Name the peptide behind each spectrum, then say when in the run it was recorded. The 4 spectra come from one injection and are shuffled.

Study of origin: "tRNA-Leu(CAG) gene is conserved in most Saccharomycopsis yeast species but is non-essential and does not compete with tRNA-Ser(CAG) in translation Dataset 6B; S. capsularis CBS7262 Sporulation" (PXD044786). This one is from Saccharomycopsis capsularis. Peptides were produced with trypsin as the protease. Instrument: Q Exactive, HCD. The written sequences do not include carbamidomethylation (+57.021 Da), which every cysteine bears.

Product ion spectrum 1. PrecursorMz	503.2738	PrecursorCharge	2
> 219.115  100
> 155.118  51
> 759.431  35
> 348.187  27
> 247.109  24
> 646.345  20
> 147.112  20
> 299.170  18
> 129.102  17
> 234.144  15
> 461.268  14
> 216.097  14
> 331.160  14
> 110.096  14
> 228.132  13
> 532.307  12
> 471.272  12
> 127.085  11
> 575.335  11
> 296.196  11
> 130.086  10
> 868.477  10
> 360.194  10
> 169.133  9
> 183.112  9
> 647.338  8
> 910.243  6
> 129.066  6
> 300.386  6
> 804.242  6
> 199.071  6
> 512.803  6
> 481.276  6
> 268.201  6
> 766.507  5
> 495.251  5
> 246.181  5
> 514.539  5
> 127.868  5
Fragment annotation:
129.102: y1-H2O
130.086: y1-NH3
147.112: y1
183.112: b2-CH4SO
219.115: a2
228.132: IN internal
234.144: y2
247.109: b2
296.196: b3-CH4SO
299.170: INA internal
331.160: y3-NH3
348.187: y3
360.194: b3
461.268: y4
471.272: precursor-CH4SO++
481.276: b5-CH4SO
532.307: y5
646.345: y6
759.431: y7
Call: M(ox)VINALNSK, 99%
RT: 37.8 min

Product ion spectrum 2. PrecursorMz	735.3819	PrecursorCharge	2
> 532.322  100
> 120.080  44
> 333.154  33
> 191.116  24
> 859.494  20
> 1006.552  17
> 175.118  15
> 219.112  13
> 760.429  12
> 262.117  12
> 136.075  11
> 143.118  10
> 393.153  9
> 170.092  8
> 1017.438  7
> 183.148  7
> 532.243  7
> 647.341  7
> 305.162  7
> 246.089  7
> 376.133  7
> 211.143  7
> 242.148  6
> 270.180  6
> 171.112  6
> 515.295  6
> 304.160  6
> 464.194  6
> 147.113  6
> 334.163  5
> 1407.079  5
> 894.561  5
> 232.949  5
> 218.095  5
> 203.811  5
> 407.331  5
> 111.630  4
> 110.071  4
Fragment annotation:
120.080: imm F
175.118: y1
183.148: PI-CO internal
191.116: a2
211.143: PI internal
218.095: NM-CO internal
219.112: b2
246.089: NM internal
262.117: FN internal
305.162: a3
333.154: b3
464.194: b4
515.295: y4-NH3
532.322: y4
760.429: y6
859.494: y7
Call: AFNMFVLDPIFR, 99%
RT: 162.2 min

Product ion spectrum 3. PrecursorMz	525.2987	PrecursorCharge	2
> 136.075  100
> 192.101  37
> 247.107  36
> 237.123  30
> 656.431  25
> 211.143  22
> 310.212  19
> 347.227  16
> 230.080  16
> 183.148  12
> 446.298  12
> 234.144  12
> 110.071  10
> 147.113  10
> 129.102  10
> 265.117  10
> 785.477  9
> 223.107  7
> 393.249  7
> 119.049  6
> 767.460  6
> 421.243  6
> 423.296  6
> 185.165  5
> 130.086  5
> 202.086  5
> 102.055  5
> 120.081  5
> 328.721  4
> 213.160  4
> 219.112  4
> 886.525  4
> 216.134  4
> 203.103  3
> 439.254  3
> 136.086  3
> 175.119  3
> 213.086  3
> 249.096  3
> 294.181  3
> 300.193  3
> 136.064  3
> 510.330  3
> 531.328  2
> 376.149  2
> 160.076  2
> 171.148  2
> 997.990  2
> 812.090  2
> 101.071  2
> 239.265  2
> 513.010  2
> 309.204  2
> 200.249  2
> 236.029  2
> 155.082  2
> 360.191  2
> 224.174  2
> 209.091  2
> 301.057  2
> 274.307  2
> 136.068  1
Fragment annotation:
102.055: imm E
129.102: y1-H2O
130.086: y1-NH3
136.075: imm Y
147.113: y1
183.148: PI-CO internal
185.165: IV-CO internal
211.143: PI internal
213.160: IV internal
216.134: y2-H2O
234.144: y2
237.123: a2
247.107: b2-H2O
265.117: b2
300.193: VLS internal
310.212: PIV internal
328.721: y6++
347.227: y3
376.149: b3-H2O
423.296: PIVL internal
439.254: EPIV internal
446.298: y4
510.330: PIVLS internal
656.431: y6
767.460: y7-H2O
785.477: y7
886.525: y8
Call: YTEPIVLSK, 99%
RT: 63.9 min

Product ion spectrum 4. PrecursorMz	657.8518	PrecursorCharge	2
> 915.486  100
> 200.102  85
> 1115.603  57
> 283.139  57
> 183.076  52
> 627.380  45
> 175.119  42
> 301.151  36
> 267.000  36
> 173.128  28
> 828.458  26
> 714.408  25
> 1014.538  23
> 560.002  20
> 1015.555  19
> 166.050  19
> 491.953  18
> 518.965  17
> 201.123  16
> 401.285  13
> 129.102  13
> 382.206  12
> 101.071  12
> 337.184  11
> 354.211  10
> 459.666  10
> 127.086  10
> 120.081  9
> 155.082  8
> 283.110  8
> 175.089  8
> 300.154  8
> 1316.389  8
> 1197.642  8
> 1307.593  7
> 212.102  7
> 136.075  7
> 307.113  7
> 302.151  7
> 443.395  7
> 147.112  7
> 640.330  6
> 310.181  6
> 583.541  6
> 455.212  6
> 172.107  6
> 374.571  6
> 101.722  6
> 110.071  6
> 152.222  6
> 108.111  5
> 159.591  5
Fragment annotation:
101.071: imm Q
172.107: a2
173.128: TV-CO internal
175.119: y1
183.076: b2-NH3
200.102: b2
201.123: TV internal
283.139: b3-H2O
301.151: b3
382.206: b4-H2O
401.285: y3
627.380: y5
714.408: y6
828.458: y7
915.486: y8
1115.603: y10
Call: AQTVSNSPEIIR, 99%
RT: 50.3 min